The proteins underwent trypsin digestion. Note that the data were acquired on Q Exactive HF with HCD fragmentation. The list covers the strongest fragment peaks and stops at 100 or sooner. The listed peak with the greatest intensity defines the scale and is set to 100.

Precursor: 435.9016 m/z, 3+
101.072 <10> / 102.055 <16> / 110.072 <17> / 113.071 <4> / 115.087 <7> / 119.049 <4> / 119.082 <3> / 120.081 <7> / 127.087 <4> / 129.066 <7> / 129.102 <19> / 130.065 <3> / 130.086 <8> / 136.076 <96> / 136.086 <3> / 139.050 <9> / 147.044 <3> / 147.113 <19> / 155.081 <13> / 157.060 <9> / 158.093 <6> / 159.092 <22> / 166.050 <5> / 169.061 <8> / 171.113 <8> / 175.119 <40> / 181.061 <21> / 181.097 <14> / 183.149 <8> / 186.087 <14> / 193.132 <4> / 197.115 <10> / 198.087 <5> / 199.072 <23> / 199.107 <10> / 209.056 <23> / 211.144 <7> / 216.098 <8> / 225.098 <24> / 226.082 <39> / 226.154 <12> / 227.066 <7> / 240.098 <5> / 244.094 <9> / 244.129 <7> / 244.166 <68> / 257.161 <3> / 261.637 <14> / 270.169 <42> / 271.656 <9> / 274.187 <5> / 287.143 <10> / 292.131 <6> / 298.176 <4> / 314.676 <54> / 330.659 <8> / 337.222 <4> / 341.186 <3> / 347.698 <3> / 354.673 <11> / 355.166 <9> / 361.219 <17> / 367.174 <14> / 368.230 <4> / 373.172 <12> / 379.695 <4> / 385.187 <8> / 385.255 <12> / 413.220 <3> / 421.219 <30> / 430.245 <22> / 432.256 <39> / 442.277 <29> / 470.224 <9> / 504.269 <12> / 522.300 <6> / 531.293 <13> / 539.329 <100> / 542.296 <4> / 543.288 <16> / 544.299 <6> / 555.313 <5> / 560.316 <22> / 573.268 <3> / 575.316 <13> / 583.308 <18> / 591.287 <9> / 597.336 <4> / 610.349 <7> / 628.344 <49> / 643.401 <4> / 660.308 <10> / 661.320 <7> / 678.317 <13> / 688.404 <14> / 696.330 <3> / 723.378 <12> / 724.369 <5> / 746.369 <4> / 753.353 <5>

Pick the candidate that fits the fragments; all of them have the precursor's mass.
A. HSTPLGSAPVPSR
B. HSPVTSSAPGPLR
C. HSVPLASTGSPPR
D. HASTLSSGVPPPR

Selected: B, HSPVTSSAPGPLR. Counting the matched b and y ions gives 2 for A, 10 for B, 3 for C and 1 for D.

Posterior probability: 0.95
Explained peaks: {"immonium H": 110.072, "y1-NH3": 158.093, "y1": 175.119, "y3 2+": 193.132, "b2": 225.098, "b5 2+": 261.637, "y5 2+": 270.169, "internal PVT": 298.176, "y3-NH3": 368.230, "y3": 385.255, "b4": 421.219, "y4": 442.277, "y5-NH3": 522.300, "y5": 539.329, "b6-H2O": 591.287, "b7-H2O": 678.317, "b7": 696.330}
Further peaks fit a co-eluting peptide: KDEPIYQASVR [z=3] - b2 244.129, y2 274.187, y3 361.219, b3 373.172, y4 432.256, b4 470.224, y5 560.316, b5 583.308, y6 723.378, b6 746.369